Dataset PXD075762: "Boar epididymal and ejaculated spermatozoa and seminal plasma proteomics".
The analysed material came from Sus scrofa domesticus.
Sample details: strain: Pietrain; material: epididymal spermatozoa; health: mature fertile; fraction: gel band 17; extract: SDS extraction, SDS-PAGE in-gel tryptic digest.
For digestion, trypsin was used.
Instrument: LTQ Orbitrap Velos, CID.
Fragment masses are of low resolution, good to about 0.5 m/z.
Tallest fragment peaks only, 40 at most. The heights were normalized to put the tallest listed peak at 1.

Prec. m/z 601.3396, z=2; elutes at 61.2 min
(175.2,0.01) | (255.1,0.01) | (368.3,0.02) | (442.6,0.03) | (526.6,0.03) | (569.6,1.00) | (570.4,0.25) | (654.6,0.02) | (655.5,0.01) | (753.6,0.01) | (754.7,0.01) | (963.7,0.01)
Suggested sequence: [Acetyl]-M[Oxidation]ELVQVLRR
Estimated confidence: highly likely
Chemical formula: C51H92N16O15S
Calculated monoisotopic mass: 1200.6649 Da
Explained intensity: 5%
Cleavages seen: 2 of 8
Precursor neutral mass: 1200.665 Da
Residues whose order the peaks leave open: M1-E2, L3-R8
Annotated peaks:
mz,ion
175.2,y1
442.6,y7 2+
526.6,y4-NH3